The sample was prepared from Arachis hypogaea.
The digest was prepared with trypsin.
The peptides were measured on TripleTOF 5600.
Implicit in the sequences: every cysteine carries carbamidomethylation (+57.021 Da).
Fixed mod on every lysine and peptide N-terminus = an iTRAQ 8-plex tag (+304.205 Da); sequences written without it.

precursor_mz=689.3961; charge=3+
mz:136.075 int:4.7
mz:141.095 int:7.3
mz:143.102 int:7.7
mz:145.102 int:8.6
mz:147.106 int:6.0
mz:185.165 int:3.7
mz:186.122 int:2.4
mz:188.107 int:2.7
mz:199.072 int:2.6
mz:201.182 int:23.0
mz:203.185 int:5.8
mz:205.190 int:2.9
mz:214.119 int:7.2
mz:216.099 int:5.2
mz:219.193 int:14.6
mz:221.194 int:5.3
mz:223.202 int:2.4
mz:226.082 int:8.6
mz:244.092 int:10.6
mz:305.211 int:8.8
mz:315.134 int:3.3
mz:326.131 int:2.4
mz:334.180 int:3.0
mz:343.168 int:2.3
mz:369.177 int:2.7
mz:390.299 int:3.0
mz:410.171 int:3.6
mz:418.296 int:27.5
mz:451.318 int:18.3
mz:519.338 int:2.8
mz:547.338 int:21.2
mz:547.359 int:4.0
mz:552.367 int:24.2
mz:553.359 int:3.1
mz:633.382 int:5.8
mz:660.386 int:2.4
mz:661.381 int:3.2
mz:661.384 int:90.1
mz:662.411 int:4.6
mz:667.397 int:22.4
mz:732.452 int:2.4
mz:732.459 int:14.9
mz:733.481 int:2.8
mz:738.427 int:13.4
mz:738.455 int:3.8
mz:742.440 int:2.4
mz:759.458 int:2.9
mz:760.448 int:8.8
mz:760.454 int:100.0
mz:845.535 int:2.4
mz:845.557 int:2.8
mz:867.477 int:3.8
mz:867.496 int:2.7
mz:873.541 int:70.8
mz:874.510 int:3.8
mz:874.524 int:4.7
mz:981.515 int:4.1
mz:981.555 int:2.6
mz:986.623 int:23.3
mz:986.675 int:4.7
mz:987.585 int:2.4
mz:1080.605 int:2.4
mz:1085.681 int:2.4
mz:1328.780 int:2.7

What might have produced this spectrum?
LENVLIVNEADTK
Est. probability: 0.99

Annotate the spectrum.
{"b5": 873.541, "b1": 418.296, "y2": 552.367, "b6": 986.623, "y3": 667.397, "b2": 547.338, "y1": 451.318, "y4": 738.427, "intact tag": 305.211, "b4": 760.448, "a3": 633.382, "y6": 981.515, "y5": 867.477, "b3": 661.381, "a1": 390.299, "a2": 519.338, "b9": 1328.780, "b4-H2O": 742.440, "y7": 1080.605, "b7": 1085.681, "a4": 732.452, "a5": 845.535}

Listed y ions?
y1, y2, y3, y4, y5, y6 and y7.